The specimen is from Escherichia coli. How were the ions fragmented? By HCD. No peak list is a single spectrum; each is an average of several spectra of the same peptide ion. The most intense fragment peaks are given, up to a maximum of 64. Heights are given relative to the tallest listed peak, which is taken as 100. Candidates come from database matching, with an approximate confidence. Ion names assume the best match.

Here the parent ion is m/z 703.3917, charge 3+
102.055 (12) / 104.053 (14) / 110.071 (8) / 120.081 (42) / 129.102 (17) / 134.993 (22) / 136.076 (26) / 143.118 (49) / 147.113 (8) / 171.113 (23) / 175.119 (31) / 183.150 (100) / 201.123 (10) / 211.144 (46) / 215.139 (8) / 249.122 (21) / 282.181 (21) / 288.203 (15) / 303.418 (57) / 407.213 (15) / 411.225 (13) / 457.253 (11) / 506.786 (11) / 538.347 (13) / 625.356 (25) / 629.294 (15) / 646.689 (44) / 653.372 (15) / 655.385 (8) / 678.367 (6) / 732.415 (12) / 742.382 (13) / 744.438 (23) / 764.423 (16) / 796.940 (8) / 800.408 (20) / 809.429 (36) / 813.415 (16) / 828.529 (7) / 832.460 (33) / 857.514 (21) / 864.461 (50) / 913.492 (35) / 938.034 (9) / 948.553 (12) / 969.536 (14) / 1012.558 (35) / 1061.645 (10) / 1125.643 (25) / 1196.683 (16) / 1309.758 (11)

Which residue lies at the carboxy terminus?
That is arginine (R).

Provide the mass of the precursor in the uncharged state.
M = (m/z − 1.00728) × 3 = 2107.153 Da.

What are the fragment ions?
175.119 -> y1 +R | 288.203 -> y2 +L | 538.347 -> y4 +HL | 653.372 -> y5 +D | 800.408 -> y6 +M[Oxidation] | 913.492 -> y7 +L | 457.253 -> y7++ | 1012.558 -> y8 +V | 506.786 -> y8++ | 1125.643 -> y9 +I | 1196.683 -> y10 +A | 1309.758 -> y11 +L | 655.385 -> y11++ | 764.423 -> y13++ +AM[Oxidation] | 864.461 -> y15++ +AE | 969.536 -> y17++ +PI | 646.689 -> y17+++ | 171.113 -> b2 +AV | 948.553 -> y8-CH4SO | 1061.645 -> y9-CH4SO | 732.415 -> y13-CH4SO++ | 832.460 -> y15-CH4SO++ | 143.118 -> a2 | 282.181 -> int PIA | 411.225 -> int PIAE | 629.294 -> int PIAEAM[Oxidation] | 102.055 -> imm. E | 104.053 -> imm. M | 110.071 -> imm. H

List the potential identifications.
AVPIAEAM[Oxidation]LAIVLM[Oxidation]DHLLR
Match confidence: 0.99